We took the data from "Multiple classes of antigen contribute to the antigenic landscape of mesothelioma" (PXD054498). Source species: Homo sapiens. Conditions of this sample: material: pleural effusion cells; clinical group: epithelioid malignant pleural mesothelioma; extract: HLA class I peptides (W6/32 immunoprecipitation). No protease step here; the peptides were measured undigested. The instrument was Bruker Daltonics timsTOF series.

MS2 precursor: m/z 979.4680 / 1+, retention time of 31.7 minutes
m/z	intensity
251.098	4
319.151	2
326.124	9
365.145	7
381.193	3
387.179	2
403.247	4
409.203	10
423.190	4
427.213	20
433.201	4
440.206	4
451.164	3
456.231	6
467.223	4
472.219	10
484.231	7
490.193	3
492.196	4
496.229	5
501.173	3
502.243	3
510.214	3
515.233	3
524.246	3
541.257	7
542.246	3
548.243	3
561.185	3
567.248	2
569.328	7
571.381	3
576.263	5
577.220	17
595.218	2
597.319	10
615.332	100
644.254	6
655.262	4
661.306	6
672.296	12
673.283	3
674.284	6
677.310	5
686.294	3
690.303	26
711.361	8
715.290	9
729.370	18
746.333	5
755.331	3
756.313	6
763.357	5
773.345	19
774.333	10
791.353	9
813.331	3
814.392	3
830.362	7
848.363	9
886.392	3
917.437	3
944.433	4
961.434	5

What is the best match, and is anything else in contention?
SYNPDLTGL (high, 99%)

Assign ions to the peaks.
251.098 [b2], 365.145 [b3], 387.179 [int(DLTG)], 403.247 [y4], 427.213 [int(PDLT)], 440.206 [int(NPDL)], 484.231 [int(PDLTG)], 490.193 [int(YNPD)], 577.220 [b5], 597.319 [y6-H2O], 615.332 [y6], 672.296 [b6-H2O], 673.283 [b6-NH3], 690.303 [b6], 711.361 [y7-H2O], 729.370 [y7], 763.357 [a7], 773.345 [b7-H2O], 774.333 [b7-NH3], 791.353 [b7], 830.362 [b8-H2O], 848.363 [b8], 961.434 [p-H2O]

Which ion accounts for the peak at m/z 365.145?
The peak at m/z 365.145 belongs to b3, i.e. the first 3 residues (SYN), charge 1+.

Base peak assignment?
The peak at m/z 615.332 belongs to y6, i.e. the last 6 residues (PDLTGL), charge 1+.

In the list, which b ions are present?
b2, b3, b5, b6, b7 and b8.

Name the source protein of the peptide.
E3 ubiquitin-protein ligase CBL-B (CBLB, Q13191), residues 336 to 344.